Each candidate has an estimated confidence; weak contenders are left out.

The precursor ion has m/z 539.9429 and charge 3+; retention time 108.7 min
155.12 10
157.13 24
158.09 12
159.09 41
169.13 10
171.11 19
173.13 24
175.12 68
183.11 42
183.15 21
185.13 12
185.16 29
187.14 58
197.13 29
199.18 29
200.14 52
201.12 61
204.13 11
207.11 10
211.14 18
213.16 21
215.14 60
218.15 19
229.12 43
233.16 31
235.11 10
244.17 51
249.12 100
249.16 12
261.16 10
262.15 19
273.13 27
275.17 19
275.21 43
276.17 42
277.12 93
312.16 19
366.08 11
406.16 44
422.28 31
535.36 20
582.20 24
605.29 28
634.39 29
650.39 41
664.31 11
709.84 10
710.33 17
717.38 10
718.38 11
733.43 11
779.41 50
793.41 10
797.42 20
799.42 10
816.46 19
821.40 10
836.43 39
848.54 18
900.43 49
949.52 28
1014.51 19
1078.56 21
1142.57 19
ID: AKFEELCM[Oxidation]DLFKK
Match probability: 99%
Monoisotopic mass: 1616.7942 Da
Bonds covered: 9 of 12
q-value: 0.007
Observed mass: 1616.807 Da
Stretches of unproven order: A1-K2, F3-E4
Interpreted peaks:
183.11  b2-17
200.14  b2
275.21  y2
366.08  internal-CM[Oxidation]D
406.16  internal-FEE
422.28  y3
535.36  y4
605.29  b5
650.39  y5
709.84  y11^2
718.38  b6
733.43  y6-64
779.41  y6-18
797.42  y6
836.43  y7-64
900.43  y7
949.52  y8-64
1078.56  y9-64
1142.57  y9

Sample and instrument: The protease here was trypsin. Instrument | Q Exactive.